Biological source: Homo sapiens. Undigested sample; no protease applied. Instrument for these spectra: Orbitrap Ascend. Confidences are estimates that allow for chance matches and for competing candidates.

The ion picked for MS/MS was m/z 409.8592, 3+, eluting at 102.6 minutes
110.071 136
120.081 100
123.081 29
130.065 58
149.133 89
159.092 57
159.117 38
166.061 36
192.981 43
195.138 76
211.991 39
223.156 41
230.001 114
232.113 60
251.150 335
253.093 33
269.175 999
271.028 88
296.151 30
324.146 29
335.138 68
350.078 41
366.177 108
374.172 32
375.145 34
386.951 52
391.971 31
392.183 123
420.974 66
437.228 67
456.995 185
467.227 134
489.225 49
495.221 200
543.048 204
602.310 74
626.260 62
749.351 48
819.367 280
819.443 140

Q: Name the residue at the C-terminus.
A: Phenylalanine [F].

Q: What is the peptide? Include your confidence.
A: {"LHDEMLHWF": "99%"}

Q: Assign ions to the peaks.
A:
| m/z | ion |
|---|---|
| 110.071 | Imm-H |
| 120.081 | Imm-F |
| 159.092 | Imm-W |
| 223.156 | a2 |
| 251.150 | b2 |
| 366.177 | b3 |
| 437.228 | internal-LHW |
| 467.227 | a4 |
| 489.225 | y3 |
| 495.221 | b4 |
| 602.310 | y4 |
| 626.260 | b5 |

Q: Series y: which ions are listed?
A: y3 and y4.

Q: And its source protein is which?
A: Amyloid protein-binding protein 2 (APPBP2, Q92624), residues 152 to 160.